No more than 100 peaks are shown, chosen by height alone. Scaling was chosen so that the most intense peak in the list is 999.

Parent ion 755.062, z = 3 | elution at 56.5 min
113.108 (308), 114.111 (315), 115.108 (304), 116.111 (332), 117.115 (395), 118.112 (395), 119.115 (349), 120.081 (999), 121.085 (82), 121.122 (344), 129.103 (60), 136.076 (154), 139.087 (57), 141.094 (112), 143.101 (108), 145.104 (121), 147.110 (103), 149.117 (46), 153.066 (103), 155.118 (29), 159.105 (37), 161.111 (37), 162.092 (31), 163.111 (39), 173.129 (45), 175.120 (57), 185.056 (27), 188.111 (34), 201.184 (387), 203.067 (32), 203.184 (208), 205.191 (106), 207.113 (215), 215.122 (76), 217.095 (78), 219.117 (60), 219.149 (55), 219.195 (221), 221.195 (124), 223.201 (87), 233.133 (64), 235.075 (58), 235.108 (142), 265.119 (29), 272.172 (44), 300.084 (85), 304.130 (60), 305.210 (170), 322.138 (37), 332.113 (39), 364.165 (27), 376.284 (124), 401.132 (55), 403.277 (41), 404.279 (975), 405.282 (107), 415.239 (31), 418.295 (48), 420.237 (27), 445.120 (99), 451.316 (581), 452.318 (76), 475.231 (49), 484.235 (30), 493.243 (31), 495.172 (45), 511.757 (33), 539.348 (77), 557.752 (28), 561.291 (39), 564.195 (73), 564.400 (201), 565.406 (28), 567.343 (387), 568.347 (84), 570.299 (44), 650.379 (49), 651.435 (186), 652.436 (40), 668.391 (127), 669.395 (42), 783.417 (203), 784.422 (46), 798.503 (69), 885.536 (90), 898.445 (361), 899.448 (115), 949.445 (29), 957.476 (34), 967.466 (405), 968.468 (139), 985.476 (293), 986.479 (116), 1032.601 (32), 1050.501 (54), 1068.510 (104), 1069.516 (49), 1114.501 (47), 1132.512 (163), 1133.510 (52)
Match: (+304.21)-VYTDDSM(+15.99)VFSFSLK(+304.21), probability 0.99
Modified residues: an iTRAQ 8-plex tag on the N-terminus, oxidation on M7 and an iTRAQ 8-plex tag on K14; Intensity explained: 68%; Cleavages seen: 13 of 13; Order taken from the database: none
Ions assigned: tag reporter at 113.108, tag reporter at 114.111, tag reporter at 115.108, tag reporter at 116.111, tag reporter at 117.115, tag reporter at 118.112, tag reporter at 119.115, tag reporter at 121.122, imm. Y at 136.076, int DS-H2O at 185.056, int DS at 203.067, int FS-CO at 207.113, int FS-H2O at 217.095, int SM(+15.99) at 235.075, int FS at 235.108, int YT at 265.119, int SFS-H2O at 304.130, intact tag at 305.210, int SFS at 322.138, int TDD at 332.113, a1 at 376.284, b1 at 404.279, b1 isotope at 405.282, y1 at 451.316, y1 isotope at 452.318, int YTDD at 495.172, a2 at 539.348, y2 at 564.400, y2 isotope at 565.406, b2 at 567.343, b2 isotope at 568.347, b3-H2O at 650.379, y3 at 651.435, y3 isotope at 652.436, b3 at 668.391, b3 isotope at 669.395, b4 at 783.417, b4 isotope at 784.422, y4 at 798.503, y5 at 885.536, b5 at 898.445, b5 isotope at 899.448, a6 at 957.476, b6-H2O at 967.466, b6-H2O isotope at 968.468, b6 at 985.476, b6 isotope at 986.479, y6 at 1032.601, b7-CH4SO at 1068.510, b7-CH4SO isotope at 1069.516, b7-H2O at 1114.501, b7 at 1132.512, b7 isotope at 1133.510

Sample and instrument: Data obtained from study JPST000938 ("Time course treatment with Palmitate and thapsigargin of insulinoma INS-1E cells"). Organism(s): Rattus rattus. Sample conditions: material: INS-1E insulinoma cells; strain: INS-1E. Digestion of the proteins employed trypsin. Instrument and fragmentation method: LTQ Orbitrap Velos, HCD.